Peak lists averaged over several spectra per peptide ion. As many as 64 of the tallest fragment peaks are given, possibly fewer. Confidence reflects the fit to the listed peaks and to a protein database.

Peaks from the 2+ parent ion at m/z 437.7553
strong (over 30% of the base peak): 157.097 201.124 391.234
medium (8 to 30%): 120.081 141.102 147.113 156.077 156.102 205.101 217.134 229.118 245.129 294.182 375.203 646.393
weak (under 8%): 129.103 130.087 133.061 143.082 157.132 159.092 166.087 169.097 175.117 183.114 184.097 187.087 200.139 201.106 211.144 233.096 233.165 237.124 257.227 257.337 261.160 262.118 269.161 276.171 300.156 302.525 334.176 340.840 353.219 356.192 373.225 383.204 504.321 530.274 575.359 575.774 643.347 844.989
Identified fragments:
120.08  Imm-F
129.10  y1-18
130.09  y1-17
143.08  internal AA
147.11  y1
201.12  a2
211.14  internal LP
217.13  internal PF-28
229.12  b2
245.13  internal PF
276.17  y2-18
294.18  y2
300.16  b3
353.22  internal AALP
373.23  y3-18
391.23  y3
504.32  y4
575.36  y5
646.39  y6
Putative IDs:
1) DIAALPFK, 0.99
Mods: none
Formula: C42H67N9O11
Calculated monoisotopic mass: 873.4960 Da
Share of listed intensity explained: 60%
Cleavages seen: 6 of 7

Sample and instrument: Organism(s): Escherichia coli. The method of fragmentation was HCD.